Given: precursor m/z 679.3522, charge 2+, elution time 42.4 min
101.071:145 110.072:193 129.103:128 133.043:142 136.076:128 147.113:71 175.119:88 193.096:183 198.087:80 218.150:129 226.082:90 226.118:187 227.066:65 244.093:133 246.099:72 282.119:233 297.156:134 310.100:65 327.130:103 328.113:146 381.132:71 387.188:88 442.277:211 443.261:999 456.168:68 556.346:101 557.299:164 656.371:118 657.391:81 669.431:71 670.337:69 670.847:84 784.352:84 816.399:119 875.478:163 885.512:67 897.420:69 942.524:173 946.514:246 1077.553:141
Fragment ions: 147.113 -> y1 +K; 218.150 -> y2 +A; 443.261 -> y4 +PQ; 556.346 -> y5 +L; 669.431 -> y6 +L; 885.512 -> y8 +SE; 942.524 -> y9 +G; 244.093 -> b2 +QD; 129.103 -> y1-H2O; 226.082 -> b2-H2O; 227.066 -> b2-NH3; 327.130 -> b3-H2O; 328.113 -> b3-NH3; 456.168 -> b5-NH3; 784.352 -> b8-H2O; 101.071 -> a1; 226.118 -> int. PQ; 297.156 -> int. PQA; 387.188 -> int. GSEL
Matches: {"QDTAGSELLPQAK": "confident, 99%"}
Modified residues: none
Elemental formula: C57H96N16O22
Calculated mass: 1356.6885 Da
Precursor error: +1.0 ppm
Bonds covered: 8 of 12
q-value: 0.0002

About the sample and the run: Proteolysis was carried out with trypsin. Fragment spectra were generated by HCD and measured on Q Exactive HF.